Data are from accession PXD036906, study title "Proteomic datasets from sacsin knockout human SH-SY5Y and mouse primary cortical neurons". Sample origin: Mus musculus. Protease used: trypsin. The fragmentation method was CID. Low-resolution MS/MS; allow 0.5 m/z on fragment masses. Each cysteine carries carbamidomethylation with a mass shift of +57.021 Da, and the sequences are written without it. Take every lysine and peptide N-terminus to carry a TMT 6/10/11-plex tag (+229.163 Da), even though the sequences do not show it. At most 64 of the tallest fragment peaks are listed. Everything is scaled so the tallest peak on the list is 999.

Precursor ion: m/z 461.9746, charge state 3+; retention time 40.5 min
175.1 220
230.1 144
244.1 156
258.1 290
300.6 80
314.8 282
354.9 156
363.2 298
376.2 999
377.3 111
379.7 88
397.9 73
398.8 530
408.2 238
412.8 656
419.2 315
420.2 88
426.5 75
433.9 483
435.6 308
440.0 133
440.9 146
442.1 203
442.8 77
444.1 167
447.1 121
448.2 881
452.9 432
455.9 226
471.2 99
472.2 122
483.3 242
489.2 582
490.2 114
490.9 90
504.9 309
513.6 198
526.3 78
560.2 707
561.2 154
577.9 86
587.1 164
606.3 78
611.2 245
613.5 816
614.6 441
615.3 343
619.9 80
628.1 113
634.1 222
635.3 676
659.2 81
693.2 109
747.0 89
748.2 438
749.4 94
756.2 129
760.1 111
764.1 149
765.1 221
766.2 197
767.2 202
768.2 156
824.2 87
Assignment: REIPVAIK, tentative, 50% / RELPVAIK, tentative, 50%
Explained peaks for the first candidate: 376.2 y1, 448.2 b6(2+), 560.2 y3, 412.8 b5(2+), 489.2 y2, 504.9 b7(2+), 435.6 y6(2+), 363.2 b4(2+), 258.1 b2(2+), 314.8 b3(2+), 561.2 y3 isotope, 490.2 y2 isotope, 628.1 b3, 377.3 y1 isotope, 659.2 y4